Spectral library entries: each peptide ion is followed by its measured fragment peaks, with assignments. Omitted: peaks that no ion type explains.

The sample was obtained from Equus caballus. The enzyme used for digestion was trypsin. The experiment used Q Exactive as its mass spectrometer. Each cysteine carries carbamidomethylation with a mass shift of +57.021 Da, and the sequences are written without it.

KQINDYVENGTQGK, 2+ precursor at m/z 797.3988
101.0712, 7 = imm Q; 101.1079, 8 = a1; 129.1023, 100 = y1-H2O; 147.1128, 15 = y1; 204.1341, 34 = y2;
239.1501, 39 = b2-H2O; 240.1338, 34 = b2-NH3; 257.1604, 24 = b2; 315.1660, 12 = y3-NH3; 332.1928, 18 = y3;
352.2341, 8 = b3-H2O; 370.2454, 21 = b3; 433.2409, 6 = y4; 490.2617, 17 = y5; 582.2936, 7 = b5-NH3;
587.2785, 8 = y6-NH3; 599.3157, 22 = b5; 604.3075, 33 = y6; 715.3381, 8 = y7-H2O; 724.3428, 15 = b13 2+;
733.3464, 33 = y7; 788.3928, 15 = prec-H2O 2+; 788.8834, 39 = prec-NH3 2+; 832.4210, 26 = y8; 861.4471, 15 = b7;
990.4886, 8 = b8; 995.4781, 30 = y9; 1110.5090, 13 = y10; 1224.5470, 36 = y11; 1337.6320, 43 = y12;
1448.6689, 7 = y13-NH3
How sure: 99%

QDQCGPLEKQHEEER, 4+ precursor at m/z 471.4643
101.0711, 61 = a1; 102.0550, 22 = imm E; 110.0713, 34 = imm H; 127.0865, 40 = int. GP-CO; 133.0428, 39 = imm C(cam);
155.0811, 47 = int. GP; 175.1186, 48 = y1; 226.0816, 29 = b2-H2O; 227.0656, 72 = b2-NH3; 244.0922, 44 = b2;
304.1606, 66 = y2; 350.1559, 28 = y5 2+; 355.1238, 48 = b3-NH3; 432.2166, 86 = y10 3+; 433.2022, 44 = y3;
451.2238, 100 = y11 3+; 466.9606, 33 = prec-H2O 4+; 467.2107, 38 = prec-NH3 4+; 478.2327, 59 = y7 2+; 504.5673, 37 = y12 3+;
533.7486, 57 = y8-H2O 2+; 542.7535, 72 = y8 2+; 562.2455, 63 = y4; 571.1914, 45 = b5-H2O; 599.2953, 100 = y9 2+;
647.8215, 91 = y10 2+; 676.3322, 57 = y11 2+; 699.3041, 77 = y5; 827.3619, 46 = y6; 955.4569, 24 = y7
How sure: 99%